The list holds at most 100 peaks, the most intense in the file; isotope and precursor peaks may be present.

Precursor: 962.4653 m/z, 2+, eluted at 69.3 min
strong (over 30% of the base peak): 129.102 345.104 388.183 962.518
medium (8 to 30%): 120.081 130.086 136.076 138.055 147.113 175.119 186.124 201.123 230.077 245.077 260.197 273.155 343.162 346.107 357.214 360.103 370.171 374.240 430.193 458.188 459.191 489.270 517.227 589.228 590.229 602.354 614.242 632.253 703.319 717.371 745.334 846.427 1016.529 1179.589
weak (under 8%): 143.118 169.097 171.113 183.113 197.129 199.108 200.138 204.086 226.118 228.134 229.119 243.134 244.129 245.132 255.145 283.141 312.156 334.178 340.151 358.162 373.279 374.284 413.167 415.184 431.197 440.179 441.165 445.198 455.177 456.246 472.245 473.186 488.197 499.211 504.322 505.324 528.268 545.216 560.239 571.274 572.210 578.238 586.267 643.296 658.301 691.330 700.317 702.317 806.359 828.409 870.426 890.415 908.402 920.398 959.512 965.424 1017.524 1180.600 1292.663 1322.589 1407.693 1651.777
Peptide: SGKDEDIYGLEDLDNLK, almost certain
Modified residues: none; Formula: C82H130N20O33; Theoretical neutral mass: 1922.9109 Da; Explained intensity: 71%; Bonds covered: 14 of 16; Precursor neutral mass: 1922.916 Da; Order not shown by the fragments: S1-K3
Fragment annotation:
129.102: y1-H2O
130.086: y1-NH3
136.076: Y immonium
143.118: int GL-CO
147.113: y1
171.113: int GL
186.124: int GK
200.138: int NL-CO
201.123: int DI-CO
228.134: int NL
229.119: int DI
230.077: int DN
243.134: int LE
244.129: int KD
245.077: int DE
255.145: b3-H2O
260.197: y2
273.155: b3
334.178: int IYG
340.151: int EDI-H2O
343.162: int LDN
357.214: y3-NH3
358.162: int EDI
360.103: int DED
370.171: b4-H2O
374.240: y3
388.183: b4
415.184: int GLED
430.193: int GKDE
431.197: int GKDE 13C
456.246: int LDNL
458.188: int DLDN
459.191: int DLDN 13C
472.245: y4-NH3
473.186: int DEDI
488.197: int KDED
489.270: y4
499.211: b5-H2O
517.227: b5
602.354: y5
614.242: b6-H2O
632.253: b6
717.371: y6
745.334: b7
828.409: y7-H2O
846.427: y7
908.402: b8
959.512: y8
965.424: b9
1016.529: y9
1017.524: y9 13C
1179.589: y10
1180.600: y10 13C
1292.663: y11
1322.589: b12
1407.693: y12
1651.777: y14

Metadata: Sample source (organism): Treponema denticola ATCC 35405. Recorded for this sample: strain: ATCC 35405. Proteins were digested with trypsin. The instrument in this experiment was Q Exactive.